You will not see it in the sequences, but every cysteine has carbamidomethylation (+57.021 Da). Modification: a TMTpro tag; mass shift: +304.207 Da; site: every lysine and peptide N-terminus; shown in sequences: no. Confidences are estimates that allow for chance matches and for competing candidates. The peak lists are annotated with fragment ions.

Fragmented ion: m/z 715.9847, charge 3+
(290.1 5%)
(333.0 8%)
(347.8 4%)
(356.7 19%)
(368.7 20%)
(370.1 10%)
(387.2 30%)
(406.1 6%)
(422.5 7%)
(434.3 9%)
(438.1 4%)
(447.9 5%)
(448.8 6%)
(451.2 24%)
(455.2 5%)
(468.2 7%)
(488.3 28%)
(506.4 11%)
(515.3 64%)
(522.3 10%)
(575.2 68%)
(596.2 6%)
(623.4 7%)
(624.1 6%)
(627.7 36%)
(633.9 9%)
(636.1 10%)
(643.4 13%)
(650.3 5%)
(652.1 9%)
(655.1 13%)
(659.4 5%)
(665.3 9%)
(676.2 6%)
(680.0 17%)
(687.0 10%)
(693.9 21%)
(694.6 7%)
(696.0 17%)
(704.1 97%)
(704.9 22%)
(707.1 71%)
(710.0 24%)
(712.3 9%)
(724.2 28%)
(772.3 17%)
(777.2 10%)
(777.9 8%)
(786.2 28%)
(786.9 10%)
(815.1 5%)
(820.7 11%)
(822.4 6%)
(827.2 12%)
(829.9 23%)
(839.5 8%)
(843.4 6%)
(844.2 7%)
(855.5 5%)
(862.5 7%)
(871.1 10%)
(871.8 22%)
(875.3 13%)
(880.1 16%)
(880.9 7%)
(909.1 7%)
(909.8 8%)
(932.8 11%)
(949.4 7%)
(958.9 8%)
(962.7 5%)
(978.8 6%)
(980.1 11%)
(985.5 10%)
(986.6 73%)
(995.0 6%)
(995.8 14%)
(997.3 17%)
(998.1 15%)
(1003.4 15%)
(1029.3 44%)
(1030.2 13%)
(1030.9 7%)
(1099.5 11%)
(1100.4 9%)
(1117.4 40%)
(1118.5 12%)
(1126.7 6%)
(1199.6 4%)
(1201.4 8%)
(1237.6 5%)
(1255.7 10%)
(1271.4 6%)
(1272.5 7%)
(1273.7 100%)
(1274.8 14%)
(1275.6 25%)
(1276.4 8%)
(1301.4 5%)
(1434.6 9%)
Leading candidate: not identified

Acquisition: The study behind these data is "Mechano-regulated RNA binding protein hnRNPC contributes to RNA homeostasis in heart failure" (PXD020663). The biological source of the sample is Homo sapiens. Digestion protease: trypsin. Instrument: Orbitrap Fusion Lumos (fragmentation by CID). Low-resolution MS/MS; allow 0.5 m/z on fragment masses.